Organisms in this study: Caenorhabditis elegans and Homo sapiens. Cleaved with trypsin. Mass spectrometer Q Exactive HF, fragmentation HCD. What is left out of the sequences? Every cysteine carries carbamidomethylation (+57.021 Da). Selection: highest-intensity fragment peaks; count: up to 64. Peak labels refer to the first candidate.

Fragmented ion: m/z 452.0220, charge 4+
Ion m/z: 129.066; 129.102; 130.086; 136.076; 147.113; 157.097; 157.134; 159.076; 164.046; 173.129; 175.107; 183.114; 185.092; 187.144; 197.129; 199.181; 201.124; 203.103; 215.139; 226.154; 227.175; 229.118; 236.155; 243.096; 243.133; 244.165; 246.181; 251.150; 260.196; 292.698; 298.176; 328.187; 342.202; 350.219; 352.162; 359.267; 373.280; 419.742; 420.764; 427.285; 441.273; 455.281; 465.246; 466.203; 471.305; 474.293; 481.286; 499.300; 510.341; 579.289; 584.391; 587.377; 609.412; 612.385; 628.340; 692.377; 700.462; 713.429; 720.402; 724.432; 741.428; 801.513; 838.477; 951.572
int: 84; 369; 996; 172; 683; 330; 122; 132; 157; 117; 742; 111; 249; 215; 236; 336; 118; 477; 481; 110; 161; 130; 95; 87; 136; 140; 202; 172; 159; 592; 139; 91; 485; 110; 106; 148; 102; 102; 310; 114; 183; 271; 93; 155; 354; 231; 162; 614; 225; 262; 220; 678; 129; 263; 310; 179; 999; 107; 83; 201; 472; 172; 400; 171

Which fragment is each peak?
147.11 is y1 +K, 260.20 is y2 +I, 373.28 is y3 +L, 187.14 is y3 2+, 510.34 is y4 +H, 609.41 is y5 +V, 724.43 is y6 +D, 838.48 is y7 +N, 419.74 is y7 2+, 951.57 is y8 +L, 499.30 is b5, 612.39 is b6 +I, 741.43 is b7 +E, 129.10 is y1-H2O, 130.09 is y1-NH3, 481.29 is b5-H2O, 157.13 is a2, 471.31 is a5, 584.39 is a6, 713.43 is a7, 350.22 is int VHL, 352.16 is int DVH, 465.25 is int DVHL, 466.20 is int NDVH

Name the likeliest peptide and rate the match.
1) IARGTIEILNDVHLIK: very strong, 99%
Probable co-eluting peptide: TTLLDLVK, charge 2, m/z 451.78; its peaks: 203.10 is b2, 246.18 is y2, 359.27 is y3, 474.29 is y4, 587.38 is y5, 700.46 is y6, 801.51 is y7